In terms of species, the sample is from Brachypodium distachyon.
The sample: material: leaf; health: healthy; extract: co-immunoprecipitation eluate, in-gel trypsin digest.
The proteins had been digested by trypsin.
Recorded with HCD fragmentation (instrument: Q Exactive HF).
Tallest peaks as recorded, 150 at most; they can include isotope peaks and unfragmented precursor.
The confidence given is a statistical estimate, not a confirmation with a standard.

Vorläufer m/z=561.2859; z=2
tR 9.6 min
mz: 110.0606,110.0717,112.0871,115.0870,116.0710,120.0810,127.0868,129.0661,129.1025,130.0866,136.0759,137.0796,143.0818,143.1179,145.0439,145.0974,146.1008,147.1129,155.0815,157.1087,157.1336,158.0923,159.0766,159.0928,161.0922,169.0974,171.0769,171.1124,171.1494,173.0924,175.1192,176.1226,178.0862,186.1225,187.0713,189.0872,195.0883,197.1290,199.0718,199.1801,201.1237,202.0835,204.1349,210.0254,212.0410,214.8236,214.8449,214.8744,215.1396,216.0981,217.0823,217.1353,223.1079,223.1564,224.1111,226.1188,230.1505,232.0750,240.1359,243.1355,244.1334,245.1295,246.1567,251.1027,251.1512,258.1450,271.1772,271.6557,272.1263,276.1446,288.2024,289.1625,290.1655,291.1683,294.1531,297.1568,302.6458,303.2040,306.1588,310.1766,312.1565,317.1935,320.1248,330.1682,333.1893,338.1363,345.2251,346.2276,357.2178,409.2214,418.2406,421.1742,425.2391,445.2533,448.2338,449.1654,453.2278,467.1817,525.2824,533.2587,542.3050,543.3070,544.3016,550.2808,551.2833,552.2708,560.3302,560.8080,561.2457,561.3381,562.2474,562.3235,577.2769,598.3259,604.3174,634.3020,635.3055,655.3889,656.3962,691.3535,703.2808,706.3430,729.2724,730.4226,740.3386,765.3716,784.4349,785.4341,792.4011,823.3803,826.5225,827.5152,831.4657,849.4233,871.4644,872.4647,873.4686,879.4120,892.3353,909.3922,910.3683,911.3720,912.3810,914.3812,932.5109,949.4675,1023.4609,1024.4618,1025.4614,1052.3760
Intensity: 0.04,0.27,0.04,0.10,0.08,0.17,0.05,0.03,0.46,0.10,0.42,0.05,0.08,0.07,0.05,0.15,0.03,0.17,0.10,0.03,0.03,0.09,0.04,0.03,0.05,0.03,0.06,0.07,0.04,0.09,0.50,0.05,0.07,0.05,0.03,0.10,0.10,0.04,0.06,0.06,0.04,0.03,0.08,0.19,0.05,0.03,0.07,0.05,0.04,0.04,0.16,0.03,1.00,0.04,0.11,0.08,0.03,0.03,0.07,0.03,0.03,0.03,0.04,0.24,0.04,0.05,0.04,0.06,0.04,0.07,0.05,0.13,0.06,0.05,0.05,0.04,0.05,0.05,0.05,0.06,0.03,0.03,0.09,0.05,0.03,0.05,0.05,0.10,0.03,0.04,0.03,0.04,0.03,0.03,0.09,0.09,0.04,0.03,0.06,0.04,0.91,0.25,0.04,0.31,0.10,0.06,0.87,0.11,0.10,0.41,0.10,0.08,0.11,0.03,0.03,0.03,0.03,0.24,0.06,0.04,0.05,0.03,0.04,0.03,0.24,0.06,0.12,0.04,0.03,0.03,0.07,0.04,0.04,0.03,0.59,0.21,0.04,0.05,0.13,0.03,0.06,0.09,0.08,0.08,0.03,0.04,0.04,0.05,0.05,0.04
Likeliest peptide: SYSELPQAAR - confident, 99%
Modifications: none; Molecular formula: C48H76N14O17; Monoisotopic mass: 1120.5513 Da; Precursor error: +5.3 ppm; Matched intensity: 42%; Cleavages seen: 8 of 9; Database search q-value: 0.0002; Source protein: Adenylosuccinate synthetase, chloroplastic (LOC100843709, I1H951); Location: 451-460; Observed mass: 1120.557 Da; Order not shown by the fragments: S1-Y2
Explained peaks: 223.1079 is a2, 542.3050 is y5, 871.4644 is y8, 175.1192 is y1, 136.0759 is Imm-Y, 543.3070 is y5+i, 655.3889 is y6, 251.1027 is b2, 872.4647 is y8+i, 217.0823 is SE internal, 784.4349 is y7, 224.1111 is a2+i, 115.0870 is AA-CO internal, 189.0872 is SE-CO internal, 449.1654 is b4-H2O, 320.1248 is b3-H2O, 158.0923 is y1-NH3, 143.0818 is AA internal, 226.1188 is PQ internal, 656.3962 is y6+i, 199.0718 is SE-H2O internal, 271.6557 is y5(2+), 525.2824 is y5-NH3, 338.1363 is b3, 330.1682 is SEL internal, 137.0796 is Imm-Y+i, 176.1226 is y1+i, 112.0871 is Imm-R-NH3, 297.1568 is PQA internal, 215.1396 is EL-CO internal, 785.4341 is y7+i, 873.4686 is y8+2i, 246.1567 is y2, 317.1935 is y3, 157.1087 is y1-H2O, 445.2533 is y4, 467.1817 is b4, 312.1565 is SEL-H2O internal, 243.1355 is EL internal